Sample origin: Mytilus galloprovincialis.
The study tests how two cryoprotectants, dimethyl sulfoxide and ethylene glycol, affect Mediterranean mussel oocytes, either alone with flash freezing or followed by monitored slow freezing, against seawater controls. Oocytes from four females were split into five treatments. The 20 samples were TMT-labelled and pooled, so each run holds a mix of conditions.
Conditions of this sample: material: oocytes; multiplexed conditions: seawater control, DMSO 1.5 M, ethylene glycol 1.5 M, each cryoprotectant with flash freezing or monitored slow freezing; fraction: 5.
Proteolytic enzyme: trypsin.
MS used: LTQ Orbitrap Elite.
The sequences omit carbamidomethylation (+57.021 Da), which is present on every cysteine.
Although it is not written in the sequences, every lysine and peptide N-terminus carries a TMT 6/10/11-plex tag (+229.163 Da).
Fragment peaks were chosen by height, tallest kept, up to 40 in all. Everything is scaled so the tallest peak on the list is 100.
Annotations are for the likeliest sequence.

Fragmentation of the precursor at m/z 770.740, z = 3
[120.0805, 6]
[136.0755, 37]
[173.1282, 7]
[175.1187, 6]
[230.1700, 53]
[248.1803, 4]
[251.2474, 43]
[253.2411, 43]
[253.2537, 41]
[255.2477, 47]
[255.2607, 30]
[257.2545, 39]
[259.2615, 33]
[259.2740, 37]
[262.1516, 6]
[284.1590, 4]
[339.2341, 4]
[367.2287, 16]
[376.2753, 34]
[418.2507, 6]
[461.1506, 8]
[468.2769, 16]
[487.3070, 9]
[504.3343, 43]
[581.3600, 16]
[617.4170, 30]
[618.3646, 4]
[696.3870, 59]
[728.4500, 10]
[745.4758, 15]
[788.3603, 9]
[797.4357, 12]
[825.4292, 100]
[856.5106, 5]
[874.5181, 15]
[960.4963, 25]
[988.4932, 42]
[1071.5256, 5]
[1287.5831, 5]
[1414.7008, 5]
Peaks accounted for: 376.2753: y1 +K | 504.3343: y2 +Q | 617.4170: y3 +L | 745.4758: y4 +Q | 874.5181: y5 +E | 367.2287: b1 +H | 468.2769: b2 +T | 581.3600: b3 +I | 696.3870: b4 +D | 825.4292: b5 +E | 988.4932: b6 +Y | 487.3070: y2-NH3 | 728.4500: y4-NH3 | 856.5106: y5-H2O | 1071.5256: b7-CH4SO | 339.2341: a1 | 797.4357: a5 | 960.4963: a6 | 136.0755: immonium Y | 230.1700: intact tag
Assignment: HTIDEYM(+15.99)TSLEQLQK
ID confidence: very strong, 99%
Not ruled out: none close
Modified residues: oxidation on M7
Molecular formula: C95[13C]8H166N22[15N]2O33S
Calculated monoisotopic mass: 2309.1979 Da
Backbone bonds with an ion: 11 of 14
Protein match: VWFD domain-containing protein (MGAL_10B024026, A0A8B6HML0)
Position in protein: 691-705
Protein's organism: Mytilus galloprovincialis
Observed mass: 2309.198 Da
Stretches of unproven order: M7-L10